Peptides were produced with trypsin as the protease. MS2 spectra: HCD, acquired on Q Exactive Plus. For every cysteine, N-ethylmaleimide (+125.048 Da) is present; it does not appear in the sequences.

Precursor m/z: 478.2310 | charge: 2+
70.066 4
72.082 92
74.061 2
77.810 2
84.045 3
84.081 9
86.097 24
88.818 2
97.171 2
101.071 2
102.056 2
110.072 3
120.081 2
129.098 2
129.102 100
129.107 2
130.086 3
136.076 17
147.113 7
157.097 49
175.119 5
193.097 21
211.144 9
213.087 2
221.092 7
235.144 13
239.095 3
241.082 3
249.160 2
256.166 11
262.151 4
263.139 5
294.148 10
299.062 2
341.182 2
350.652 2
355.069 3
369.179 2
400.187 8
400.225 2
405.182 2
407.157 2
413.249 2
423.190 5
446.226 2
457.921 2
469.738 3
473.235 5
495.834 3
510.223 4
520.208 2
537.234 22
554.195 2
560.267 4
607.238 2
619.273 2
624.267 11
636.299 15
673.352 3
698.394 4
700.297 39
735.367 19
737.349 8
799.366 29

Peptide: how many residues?
Residues: 8.

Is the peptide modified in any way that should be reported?
Yes, report oxidation on M7.

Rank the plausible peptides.
  GVVYNEM[Oxidation]K (99%)

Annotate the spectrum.
72.082: immonium V; 84.045: immonium E-H2O; 84.081: immonium K-NH3; 102.056: immonium E; 129.102: a2+; 130.086: y1-NH3+; 136.076: immonium Y; 147.113: y1+; 157.097: b2+; 235.144: int VY-CO; 256.166: b3+; 263.139: int VY; 294.148: y2+; 350.652: y5++; 400.187: y6++; 405.182: y3-H2O+; 407.157: int YNE; 423.190: y3+; 473.235: y4-CH4SO+; 520.208: y4-NH3+; 537.234: y4+; 554.195: int YNEM[Oxidation]; 636.299: y5-CH4SO+; 700.297: y5+; 735.367: y6-CH4SO+; 799.366: y6+